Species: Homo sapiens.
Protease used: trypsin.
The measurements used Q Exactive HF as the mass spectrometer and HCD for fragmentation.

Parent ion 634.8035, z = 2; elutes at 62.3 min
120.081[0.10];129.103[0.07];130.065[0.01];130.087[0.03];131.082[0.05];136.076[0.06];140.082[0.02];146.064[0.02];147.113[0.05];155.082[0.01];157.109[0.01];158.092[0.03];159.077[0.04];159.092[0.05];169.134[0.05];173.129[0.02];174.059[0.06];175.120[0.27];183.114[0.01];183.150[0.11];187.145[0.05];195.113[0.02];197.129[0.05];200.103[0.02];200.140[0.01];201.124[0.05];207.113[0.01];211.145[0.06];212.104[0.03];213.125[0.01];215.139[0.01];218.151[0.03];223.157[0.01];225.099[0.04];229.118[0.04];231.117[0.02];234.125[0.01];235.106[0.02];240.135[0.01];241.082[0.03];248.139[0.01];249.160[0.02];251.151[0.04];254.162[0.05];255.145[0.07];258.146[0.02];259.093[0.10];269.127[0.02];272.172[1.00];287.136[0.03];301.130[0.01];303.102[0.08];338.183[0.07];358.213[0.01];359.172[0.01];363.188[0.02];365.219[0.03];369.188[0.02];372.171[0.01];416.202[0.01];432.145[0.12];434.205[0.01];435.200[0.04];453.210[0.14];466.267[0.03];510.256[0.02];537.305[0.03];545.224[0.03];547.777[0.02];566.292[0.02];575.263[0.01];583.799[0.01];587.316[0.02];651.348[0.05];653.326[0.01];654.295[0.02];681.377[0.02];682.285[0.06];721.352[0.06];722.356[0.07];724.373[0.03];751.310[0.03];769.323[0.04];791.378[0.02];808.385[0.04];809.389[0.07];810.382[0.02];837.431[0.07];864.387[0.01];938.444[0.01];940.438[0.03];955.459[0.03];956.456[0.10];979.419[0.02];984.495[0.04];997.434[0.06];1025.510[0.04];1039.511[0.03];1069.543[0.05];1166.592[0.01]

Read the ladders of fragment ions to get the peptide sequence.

Neutral precursor mass: 1267.592 Da, from m/z 634.8035 at charge 2+.

y ions read from the C-terminal end; the starting point is water plus a proton (19.018):
y1 175.120: +156.102 = R
y2 272.172: +97.052 = P
y? 587.316: +315.144 = unidentified residues
y? 724.373: +137.057 = H
Last y ion to MH+: 544.23 = unidentified residues

b ions, from the N-terminus, starting at a proton (1.007):
b1 174.059: +173.052 = M with the terminal +42.01
b2 303.102: +129.043 = E
b3 432.145: +129.043 = E
b4 545.224: +113.079 = L/I
b5 682.285: +137.061 = H
b6 769.323: +87.038 = S
b8 997.434: +228.111 = a gap that could be D + L/I, or E + V, or M + P
Whole peptide (MH+, less water) minus the last b ion: 253.16 = a gap that could be P + R

What the steps support is [Acetyl]-MEELHS{228.111}PR; they leave the rest open. Read L as L or I.

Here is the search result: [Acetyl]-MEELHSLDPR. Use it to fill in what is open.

- LD: calculated 228.111, observed 228.111
The peptide's calculated mass is 1267.587 Da.

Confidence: 99%
Interpreted peaks:
  146.064 a1+
  157.109 y1-H2O+
  158.092 y1-NH3+
  173.129 internal-SL-CO
  174.059 b1+
  175.120 y1+
  183.114 internal-SL-H2O
  201.124 internal-SL
  223.157 internal-LH-CO
  225.099 internal-HS
  241.082 internal-EE-H2O
  251.151 internal-LH
  254.162 y2-H2O+
  255.145 y2-NH3+
  259.093 internal-EE
  272.172 y2+
  303.102 b2+
  369.188 y3-H2O+
  432.145 b3+
  545.224 b4+
  587.316 y5+
  654.295 a5+
  682.285 b5+
  724.373 y6+
  751.310 b6-H2O+
  769.323 b6+
  864.387 b7-H2O+
  979.419 b8-H2O+
  997.434 b8+
Apparently also in the isolation window: VEVGTEVTDYR, charge 2, m/z 634.31; its peaks: b2+ 229.118, y2+ 338.183, y3+ 453.210, y5+ 653.326, y8+ 940.438, y9+ 1039.511